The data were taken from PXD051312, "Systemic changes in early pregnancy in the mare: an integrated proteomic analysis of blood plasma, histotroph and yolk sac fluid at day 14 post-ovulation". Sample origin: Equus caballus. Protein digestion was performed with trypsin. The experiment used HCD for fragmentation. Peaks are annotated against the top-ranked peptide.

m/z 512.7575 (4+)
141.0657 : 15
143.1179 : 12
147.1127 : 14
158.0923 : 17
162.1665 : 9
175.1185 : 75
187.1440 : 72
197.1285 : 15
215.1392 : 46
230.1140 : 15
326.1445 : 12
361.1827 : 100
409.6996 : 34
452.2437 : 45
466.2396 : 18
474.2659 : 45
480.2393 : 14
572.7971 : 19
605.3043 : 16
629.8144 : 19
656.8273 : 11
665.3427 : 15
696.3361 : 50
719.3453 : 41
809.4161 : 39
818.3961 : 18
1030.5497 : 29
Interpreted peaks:
361.1827  y3
175.1185  y1
187.1440  internal-TL-28
215.1392  internal-TL
474.2659  y4
719.3453  y6
409.6996  b8(2+)
1030.5497  b10
629.8144  b12(2+)
572.7971  b11(2+)
466.2396  b9(2+)
818.3961  b8
158.0923  y1-17
605.3043  y5
197.1285  internal-TL-18
230.1140  b3
665.3427  b13(2+)
656.8273  b13-17(2+)
Interpretation: GATLSHHNIVNNANMIGER (confident)
PTMs: none | Chemical formula: C84H138N30O28S | Calculated mass: 2047.0018 Da | Precursor mass error: -0.4 ppm | Share of listed intensity explained: 74% | Species: Equus caballus | Observed mass: 2047.001 Da | Order taken from the database: G1-T3, L4-N8, G17-E18